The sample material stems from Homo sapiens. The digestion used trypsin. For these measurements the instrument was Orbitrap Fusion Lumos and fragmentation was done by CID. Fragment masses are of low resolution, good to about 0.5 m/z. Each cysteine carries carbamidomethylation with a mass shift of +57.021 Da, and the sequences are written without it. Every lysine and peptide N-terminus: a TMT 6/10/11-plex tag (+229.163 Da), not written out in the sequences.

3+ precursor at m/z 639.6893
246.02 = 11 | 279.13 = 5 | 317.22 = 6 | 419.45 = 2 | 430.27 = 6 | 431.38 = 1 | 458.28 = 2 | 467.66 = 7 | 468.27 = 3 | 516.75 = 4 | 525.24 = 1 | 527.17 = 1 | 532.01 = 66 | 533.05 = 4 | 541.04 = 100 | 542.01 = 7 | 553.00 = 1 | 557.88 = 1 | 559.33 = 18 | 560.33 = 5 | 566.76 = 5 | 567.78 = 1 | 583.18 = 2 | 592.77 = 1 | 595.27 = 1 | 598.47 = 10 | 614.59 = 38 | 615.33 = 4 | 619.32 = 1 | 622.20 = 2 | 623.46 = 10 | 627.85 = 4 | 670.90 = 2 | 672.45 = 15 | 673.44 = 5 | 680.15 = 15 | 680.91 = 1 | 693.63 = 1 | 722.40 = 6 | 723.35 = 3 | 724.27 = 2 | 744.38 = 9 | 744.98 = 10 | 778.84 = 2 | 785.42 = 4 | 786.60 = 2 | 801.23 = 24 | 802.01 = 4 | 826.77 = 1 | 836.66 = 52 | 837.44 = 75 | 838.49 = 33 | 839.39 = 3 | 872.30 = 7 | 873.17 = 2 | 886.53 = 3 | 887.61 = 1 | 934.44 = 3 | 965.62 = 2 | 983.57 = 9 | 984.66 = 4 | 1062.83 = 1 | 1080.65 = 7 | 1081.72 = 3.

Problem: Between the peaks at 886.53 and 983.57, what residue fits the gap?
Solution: The spacing comes out at 97.04. That corresponds to proline (P), residue mass 97.05.

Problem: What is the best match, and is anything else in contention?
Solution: DLTYDPPTLLELAAR
Conf.: 0.99
Also possible: nothing close

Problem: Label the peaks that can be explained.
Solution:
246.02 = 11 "y2" | 279.13 = 5 "none" | 317.22 = 6 "none" | 419.45 = 2 "none" | 430.27 = 6 "none" | 431.38 = 1 "none" | 458.28 = 2 "none" | 467.66 = 7 "none" | 468.27 = 3 "none" | 516.75 = 4 "none" | 525.24 = 1 "none" | 527.17 = 1 "none" | 532.01 = 66 "y10-H2O++" | 533.05 = 4 "none" | 541.04 = 100 "y10++" | 542.01 = 7 "none" | 553.00 = 1 "none" | 557.88 = 1 "none" | 559.33 = 18 "y5 or b3" | 560.33 = 5 "none" | 566.76 = 5 "b8++" | 567.78 = 1 "none" | 583.18 = 2 "none" | 592.77 = 1 "none" | 595.27 = 1 "none" | 598.47 = 10 "y11++" | 614.59 = 38 "b9-H2O++" | 615.33 = 4 "none" | 619.32 = 1 "none" | 622.20 = 2 "none" | 623.46 = 10 "b9++" | 627.85 = 4 "none" | 670.90 = 2 "none" | 672.45 = 15 "y6" | 673.44 = 5 "y6 isotope" | 680.15 = 15 "y12++ or b10++" | 680.91 = 1 "none" | 693.63 = 1 "none" | 722.40 = 6 "b4" | 723.35 = 3 "b4 isotope" | 724.27 = 2 "none" | 744.38 = 9 "b11++" | 744.98 = 10 "none" | 778.84 = 2 "none" | 785.42 = 4 "y7" | 786.60 = 2 "y7 isotope" | 801.23 = 24 "b12++" | 802.01 = 4 "none" | 826.77 = 1 "none" | 836.66 = 52 "b13++" | 837.44 = 75 "b5" | 838.49 = 33 "b5 isotope" | 839.39 = 3 "none" | 872.30 = 7 "none" | 873.17 = 2 "none" | 886.53 = 3 "y8" | 887.61 = 1 "y8 isotope" | 934.44 = 3 "b6" | 965.62 = 2 "y9-H2O" | 983.57 = 9 "y9" | 984.66 = 4 "y9 isotope" | 1062.83 = 1 "none" | 1080.65 = 7 "y10" | 1081.72 = 3 "y10 isotope".

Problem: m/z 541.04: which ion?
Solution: For m/z 541.04, the assignment is y10++: the last 10 residues (PPTLLELAAR), charge 2+.